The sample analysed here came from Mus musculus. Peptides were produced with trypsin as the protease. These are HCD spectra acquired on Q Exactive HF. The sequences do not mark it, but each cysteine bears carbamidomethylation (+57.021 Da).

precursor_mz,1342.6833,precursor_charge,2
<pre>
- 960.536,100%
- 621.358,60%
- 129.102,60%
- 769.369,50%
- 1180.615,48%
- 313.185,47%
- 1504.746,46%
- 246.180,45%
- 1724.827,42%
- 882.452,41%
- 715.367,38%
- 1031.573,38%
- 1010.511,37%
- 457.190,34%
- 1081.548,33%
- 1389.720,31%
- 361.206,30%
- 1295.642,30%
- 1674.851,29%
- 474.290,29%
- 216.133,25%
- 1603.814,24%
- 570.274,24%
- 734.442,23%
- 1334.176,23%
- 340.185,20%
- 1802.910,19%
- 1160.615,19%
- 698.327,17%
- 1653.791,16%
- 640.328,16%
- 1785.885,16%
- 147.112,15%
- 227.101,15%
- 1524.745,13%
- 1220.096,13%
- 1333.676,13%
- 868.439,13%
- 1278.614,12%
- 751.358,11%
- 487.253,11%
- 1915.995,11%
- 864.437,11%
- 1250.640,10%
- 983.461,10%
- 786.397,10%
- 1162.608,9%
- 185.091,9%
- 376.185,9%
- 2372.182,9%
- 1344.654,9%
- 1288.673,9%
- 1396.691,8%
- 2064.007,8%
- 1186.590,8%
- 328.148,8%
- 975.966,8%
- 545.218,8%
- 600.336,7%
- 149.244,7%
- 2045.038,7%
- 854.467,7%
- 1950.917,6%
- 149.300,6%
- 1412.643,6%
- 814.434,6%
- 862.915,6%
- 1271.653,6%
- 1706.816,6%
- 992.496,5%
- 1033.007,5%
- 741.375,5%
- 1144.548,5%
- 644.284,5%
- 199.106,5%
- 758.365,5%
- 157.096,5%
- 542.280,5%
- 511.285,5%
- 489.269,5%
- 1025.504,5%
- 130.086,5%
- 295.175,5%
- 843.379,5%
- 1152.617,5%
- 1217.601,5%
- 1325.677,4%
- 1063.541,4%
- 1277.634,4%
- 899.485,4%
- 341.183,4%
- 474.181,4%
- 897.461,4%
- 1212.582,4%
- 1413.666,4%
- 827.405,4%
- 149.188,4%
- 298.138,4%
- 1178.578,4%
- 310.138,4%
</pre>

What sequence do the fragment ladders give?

Precursor m/z 1342.6833, charge 2+, neutral mass 2683.352 Da.

y ladder as read from the C-terminus, with water plus a proton (19.018) as the base:
y1 147.112: +128.094 = K
y2 246.180: +99.068 = V
y3 361.206: +115.026 = D
y4 474.290: +113.084 = L/I
y5 621.358: +147.068 = F
y6 734.442: +113.084 = L/I
y8 960.536: +226.094 = maybe E + P; order not shown
y9 1031.573: +71.037 = A
y10 1160.615: +129.042 = E
y11 1288.673: +128.058 = Q
y12 1389.720: +101.047 = T
y13 1504.746: +115.026 = D
y14 1603.814: +99.068 = V
y15 1674.851: +71.037 = A
y16 1802.910: +128.059 = Q
y17 1915.995: +113.085 = L/I
y18 2045.038: +129.043 = E
y ion 2372.182: +327.144 = a gap, not read here
Step from the last y ion to MH+: 312.18 = a gap, not read here

b series, N-terminal end first, starting from the mass of a proton (1.007):
b2 185.091: +184.084 = maybe P + S; order not shown
b3 313.185: +128.094 = K
b5 511.285: +198.100 = maybe P + T; order not shown
b6 640.328: +129.043 = E
b7 769.369: +129.041 = E
b8 882.452: +113.083 = L/I
b9 1010.511: +128.059 = Q
b10 1081.548: +71.037 = A
b11 1180.615: +99.067 = V
b12 1295.642: +115.027 = D
b13 1396.691: +101.049 = T
b14 1524.745: +128.054 = Q
b15 1653.791: +129.046 = E
b16 1724.827: +71.036 = A
b18 1950.917: +226.090 = maybe E + P; order not shown
b19 2064.007: +113.090 = L/I

Partial sequence: {184.084}K{198.100}EELQAVDTQEA{226.090}LFLDVK. L = Leu or Ile.

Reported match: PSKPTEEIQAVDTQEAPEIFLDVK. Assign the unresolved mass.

Gap 184.084 -> PS (184.085)
Gap 198.100 -> PT (198.100)
Gap 226.090 -> PE (226.095)
Its calculated mass is 2683.359 Da, and the precursor gives 2683.352.

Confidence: 98%
Assigned peaks: 147.112 = y1 | 246.180 = y2 | 361.206 = y3 | 474.290 = y4 | 621.358 = y5 | 734.442 = y6 | 960.536 = y8 | 1031.573 = y9 | 1160.615 = y10 | 1288.673 = y11 | 1389.720 = y12 | 1504.746 = y13 | 1603.814 = y14 | 1674.851 = y15 | 1802.910 = y16 | 1915.995 = y17 | 2045.038 = y18 | 2372.182 = y21 | 1186.590 = y21^2 | 1250.640 = y22^2 | 185.091 = b2 | 313.185 = b3 | 511.285 = b5 | 640.328 = b6 | 769.369 = b7 | 882.452 = b8 | 1010.511 = b9 | 1081.548 = b10 | 1180.615 = b11 | 1295.642 = b12 | 1396.691 = b13 | 1524.745 = b14 | 1653.791 = b15 | 827.405 = b15^2 | 1724.827 = b16 | 862.915 = b16^2 | 1950.917 = b18 | 975.966 = b18^2 | 2064.007 = b19 | 1220.096 = b22^2 | 129.102 = y1-H2O | 130.086 = y1-NH3 | 1271.653 = y11-NH3 | 1785.885 = y16-NH3 | 295.175 = b3-H2O | 751.358 = b7-H2O | 864.437 = b8-H2O | 992.496 = b9-H2O | 1063.541 = b10-H2O | 1277.634 = b12-H2O | 1278.614 = b12-NH3 | 1706.816 = b16-H2O | 157.096 = a2 | 741.375 = a7 | 1152.617 = a11 | 1333.676 = p-H2O^2 | 1334.176 = p-NH3^2 | 199.106 = int(PT) | 216.133 = int(SK) | 227.101 = int(PE) | 298.138 = int(EAP) | 310.138 = int(PTE-H2O) | 328.148 = int(PTE) | 340.185 = int(PEI) | 376.185 = int(FLD) | 457.190 = int(PTEE) | 474.181 = int(DTQE) | 487.253 = int(PEIF) | 489.269 = int(IFLD) | 570.274 = int(PTEEI) | 600.336 = int(PEIFL) | 715.367 = int(PEIFLD)